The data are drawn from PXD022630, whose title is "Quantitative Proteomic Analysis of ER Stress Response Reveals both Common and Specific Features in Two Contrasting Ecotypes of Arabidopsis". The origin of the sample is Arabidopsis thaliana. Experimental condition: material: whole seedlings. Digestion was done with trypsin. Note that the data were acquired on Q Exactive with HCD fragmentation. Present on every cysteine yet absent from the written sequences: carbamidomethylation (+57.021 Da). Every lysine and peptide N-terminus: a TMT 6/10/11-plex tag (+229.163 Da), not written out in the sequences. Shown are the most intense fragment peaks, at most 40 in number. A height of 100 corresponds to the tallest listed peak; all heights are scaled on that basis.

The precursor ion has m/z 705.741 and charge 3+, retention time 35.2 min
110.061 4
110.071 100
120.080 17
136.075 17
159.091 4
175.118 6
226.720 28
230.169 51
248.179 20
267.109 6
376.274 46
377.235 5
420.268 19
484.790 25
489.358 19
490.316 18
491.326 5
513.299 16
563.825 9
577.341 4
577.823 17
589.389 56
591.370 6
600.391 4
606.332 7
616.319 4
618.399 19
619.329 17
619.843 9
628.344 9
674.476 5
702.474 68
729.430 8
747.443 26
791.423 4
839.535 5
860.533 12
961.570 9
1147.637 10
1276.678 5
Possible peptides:
* FLVIHEGETLEEIK, 99%
Formula: C92[13C]8H161N19[15N]2O28
Cleavages seen: 13 of 13
Neutral mass: 2114.201 Da
Residues the ladder does not order: none
Annotation: 110.071 imm(H) | 120.080 imm(F) | 230.169 whole tag | 267.109 internal-HE | 376.274 y1 | 377.235 b1 | 420.268 b5++ | 484.790 b6++ | 489.358 y2 | 490.316 b2 | 491.326 b2 isotope | 513.299 b7++ | 577.823 b8++ | 589.389 b3 | 600.391 y3-H2O | 618.399 y3 | 628.344 b9++ | 674.476 a4 | 702.474 b4 | 729.430 y4-H2O | 747.443 y4 | 839.535 b5 | 860.533 y5 | 961.570 y6 | 1147.637 y8 | 1276.678 y9